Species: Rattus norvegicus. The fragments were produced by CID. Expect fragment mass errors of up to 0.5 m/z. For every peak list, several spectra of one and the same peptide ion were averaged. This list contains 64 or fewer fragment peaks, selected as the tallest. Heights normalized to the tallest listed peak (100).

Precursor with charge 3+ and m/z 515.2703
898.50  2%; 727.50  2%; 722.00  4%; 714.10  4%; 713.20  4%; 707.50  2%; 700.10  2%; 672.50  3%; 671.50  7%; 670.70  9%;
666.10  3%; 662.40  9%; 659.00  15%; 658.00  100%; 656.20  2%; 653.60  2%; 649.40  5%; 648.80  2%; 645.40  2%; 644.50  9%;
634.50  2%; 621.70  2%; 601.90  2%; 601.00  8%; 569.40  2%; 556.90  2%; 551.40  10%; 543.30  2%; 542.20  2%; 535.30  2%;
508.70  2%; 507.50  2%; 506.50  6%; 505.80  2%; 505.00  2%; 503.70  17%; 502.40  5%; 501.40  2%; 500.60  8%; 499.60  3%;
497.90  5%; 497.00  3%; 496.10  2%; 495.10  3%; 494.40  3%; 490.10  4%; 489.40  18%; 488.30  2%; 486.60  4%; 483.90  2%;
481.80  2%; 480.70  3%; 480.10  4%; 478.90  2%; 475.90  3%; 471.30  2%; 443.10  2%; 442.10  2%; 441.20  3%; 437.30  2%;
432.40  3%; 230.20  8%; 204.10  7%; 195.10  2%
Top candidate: TQNVEVTKPDIDGK
Est. probability: 99%
Mods: none | Molecular formula: C65H110N18O25 | Monoisotopic mass: 1542.7890 Da | Share of listed intensity explained: 46% | Backbone bonds with an ion: 8 of 13 | Order not shown by the fragments: E5-K8, I11-D12, G13-K14
Annotated peaks:
898.50  2% [?]; 727.50  2% [?]; 722.00  4% [y13²⁺]; 714.10  4% [?]; 713.20  4% [?]; 707.50  2% [?]; 700.10  2% [?]; 672.50  3% [?]; 671.50  7% [?]; 670.70  9% [b12²⁺];
666.10  3% [?]; 662.40  9% [?]; 659.00  15% [?]; 658.00  100% [y12²⁺]; 656.20  2% [?]; 653.60  2% [?]; 649.40  5% [?]; 648.80  2% [?]; 645.40  2% [y6 M+1]; 644.50  9% [y6];
634.50  2% [?]; 621.70  2% [?]; 601.90  2% [?]; 601.00  8% [y11²⁺]; 569.40  2% [?]; 556.90  2% [b10²⁺]; 551.40  10% [y10²⁺]; 543.30  2% [?]; 542.20  2% [?]; 535.30  2% [?];
508.70  2% [?]; 507.50  2% [?]; 506.50  6% [?]; 505.80  2% [?]; 505.00  2% [?]; 503.70  17% [?]; 502.40  5% [?]; 501.40  2% [?]; 500.60  8% [?]; 499.60  3% [b9²⁺];
497.90  5% [?]; 497.00  3% [?]; 496.10  2% [?]; 495.10  3% [?]; 494.40  3% [?]; 490.10  4% [?]; 489.40  18% [?]; 488.30  2% [?]; 486.60  4% [?]; 483.90  2% [?];
481.80  2% [?]; 480.70  3% [?]; 480.10  4% [?]; 478.90  2% [?]; 475.90  3% [?]; 471.30  2% [?]; 443.10  2% [?]; 442.10  2% [?]; 441.20  3% [?]; 437.30  2% [?];
432.40  3% [y4]; 230.20  8% [b2]; 204.10  7% [y2]; 195.10  2% [?]